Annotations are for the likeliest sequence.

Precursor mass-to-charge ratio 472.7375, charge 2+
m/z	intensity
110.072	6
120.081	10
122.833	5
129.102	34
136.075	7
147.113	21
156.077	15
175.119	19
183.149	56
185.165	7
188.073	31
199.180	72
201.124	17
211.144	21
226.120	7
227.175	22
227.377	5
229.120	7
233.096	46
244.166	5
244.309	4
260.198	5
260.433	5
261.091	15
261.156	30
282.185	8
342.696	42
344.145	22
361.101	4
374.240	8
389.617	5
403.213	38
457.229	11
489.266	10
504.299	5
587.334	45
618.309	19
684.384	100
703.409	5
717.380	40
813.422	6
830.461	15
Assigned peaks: 175.119 y1; 403.213 y3; 587.334 y5; 684.384 y6; 342.696 y6^2; 813.422 y7; 261.091 b2; 457.229 y4-NH3; 229.120 y4-NH3^2; 233.096 a2
Peptide call: MEPLAPMR
Reliability: 99%
Elemental formula: C40H69N11O11S2
Precursor error: -1.6 ppm
Matched intensity: 38%
Backbone bonds with an ion: 5 of 7
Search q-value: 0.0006
Taxon: Homo sapiens
Another precursor seems to contribute: LLVEDINK (2+, m/z 472.28): 147.113 y1; 227.175 b2; 261.156 y2; 374.240 y3; 489.266 y4; 618.309 y5; 717.380 y6; 830.461 y7

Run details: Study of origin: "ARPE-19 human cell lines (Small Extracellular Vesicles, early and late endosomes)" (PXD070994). Sample from Homo sapiens. Sample conditions: strain: ARPE-19; material: late endosomes; genotype: wild type. Digestion was done with trypsin. Note that the instrument was Q Exactive HF.